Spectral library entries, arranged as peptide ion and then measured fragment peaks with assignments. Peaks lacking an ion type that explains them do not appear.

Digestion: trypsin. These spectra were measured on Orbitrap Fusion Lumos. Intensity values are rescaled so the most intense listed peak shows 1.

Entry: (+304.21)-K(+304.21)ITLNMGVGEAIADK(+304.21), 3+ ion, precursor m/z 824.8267
826.488  1.00 = b10^2; 683.922  0.97 = b7^2; 637.385  0.89 = y3; 589.890  0.84 = b5^2; 451.321  0.77 = y1;
862.007  0.65 = b11^2; 733.456  0.62 = b8^2; 1007.573  0.55 = y7; 750.469  0.44 = y4; 821.504  0.38 = y5;
566.347  0.37 = y2; 761.967  0.34 = b9^2; 655.411  0.30 = b6^2; 532.871  0.29 = b4^2; 476.331  0.28 = b3^2;
819.158  0.20 = prec-17^3; 425.804  0.19 = b2^2; 305.215  0.16 = whole tag; 1163.656  0.13 = y9; 737.520  0.12 = b1;
1064.735  0.10 = b4; 369.265  0.10 = b1^2; 258.109  0.09 = GEA internal; 951.654  0.09 = b3; 1408.739  0.09 = y11;
950.552  0.09 = y6; 201.087  0.08 = EA internal; 1366.837  0.07 = b7; 1465.902  0.07 = b8
Match confidence: 99%